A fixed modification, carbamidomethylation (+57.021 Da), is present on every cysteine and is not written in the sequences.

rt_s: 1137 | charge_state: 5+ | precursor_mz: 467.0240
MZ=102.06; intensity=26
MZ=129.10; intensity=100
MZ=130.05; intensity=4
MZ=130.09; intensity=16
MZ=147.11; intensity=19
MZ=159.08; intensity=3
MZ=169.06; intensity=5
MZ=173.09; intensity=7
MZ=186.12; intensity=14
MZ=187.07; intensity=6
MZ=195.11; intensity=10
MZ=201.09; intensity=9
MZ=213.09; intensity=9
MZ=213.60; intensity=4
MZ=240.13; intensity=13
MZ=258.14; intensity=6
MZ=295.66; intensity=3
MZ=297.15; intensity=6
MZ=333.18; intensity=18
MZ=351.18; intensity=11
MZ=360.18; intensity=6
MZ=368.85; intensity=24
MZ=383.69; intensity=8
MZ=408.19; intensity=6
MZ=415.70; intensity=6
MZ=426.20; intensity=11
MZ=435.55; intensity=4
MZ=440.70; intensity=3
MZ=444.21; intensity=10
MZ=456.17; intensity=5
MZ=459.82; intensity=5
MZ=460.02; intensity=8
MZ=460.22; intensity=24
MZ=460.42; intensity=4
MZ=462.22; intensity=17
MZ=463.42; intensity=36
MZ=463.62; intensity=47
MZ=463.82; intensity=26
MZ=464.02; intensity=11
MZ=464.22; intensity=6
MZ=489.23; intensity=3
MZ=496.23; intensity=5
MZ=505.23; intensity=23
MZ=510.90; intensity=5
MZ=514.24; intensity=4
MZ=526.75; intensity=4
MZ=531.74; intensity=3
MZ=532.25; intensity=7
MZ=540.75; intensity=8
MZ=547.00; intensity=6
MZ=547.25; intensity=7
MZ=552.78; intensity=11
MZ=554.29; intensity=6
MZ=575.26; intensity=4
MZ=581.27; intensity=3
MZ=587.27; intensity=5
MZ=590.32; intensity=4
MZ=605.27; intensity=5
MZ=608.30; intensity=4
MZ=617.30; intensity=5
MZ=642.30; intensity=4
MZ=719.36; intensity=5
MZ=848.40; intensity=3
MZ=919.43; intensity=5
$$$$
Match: EGKEKPDQDAEGKAEEKEGEK (99%)
Modified residues: none; Theoretical neutral mass: 2330.0874 Da; Mass error: -1.6 ppm; Share of listed intensity explained: 86%; Cleavages seen: 13 of 20; Protein's organism: Homo sapiens; Measured neutral mass: 2330.084 Da; Residues whose order the peaks leave open: E1-G2, K3-E4, P6-D9, G12-K13, G19-E20
Ion assignments: 147.11 (y_1), 333.18 (y_3), 462.22 (y_4), 590.32 (y_5), 295.66 (y_5^2+), 719.36 (y_6), 360.18 (y_6^2+), 848.40 (y_7), 919.43 (y_8), 460.22 (y_8^2+), 552.78 (y_10^2+), 368.85 (y_10^3+), 617.30 (y_11^2+), 435.55 (y_12^3+), 587.27 (y_16^3+), 187.07 (b_2), 444.21 (b_4), 514.24 (b_9^2+), 581.27 (b_16^3+), 129.10 (y_1-H2O), 130.09 (y_1-NH3), 258.14 (y_2-H2O), 351.18 (y_6-H2O^2+), 415.70 (y_7-H2O^2+), 608.30 (y_11-H2O^2+), 169.06 (b_2-H2O), 297.15 (b_3-H2O), 426.20 (b_4-H2O), 213.60 (b_4-H2O^2+), 554.29 (b_5-H2O), 383.69 (b_7-H2O^2+), 505.23 (b_9-H2O^2+), 540.75 (b_10-H2O^2+), 605.27 (b_11-H2O^2+), 102.06 (a_1), 159.08 (a_2), 463.42 (p-H2O^5+), 463.62 (p-NH3^5+), 173.09 (int AE-CO), 186.12 (int GK), 201.09 (int AE), 213.09 (int PD), 456.17 (int PDQD), 463.82 (p-NH3^5+ iso1), 464.02 (p-NH3^5+ iso2), 464.22 (p-NH3^5+ iso3)

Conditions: The sample analysed here came from Homo sapiens. Protease for the digest: trypsin. Fragmented by HCD.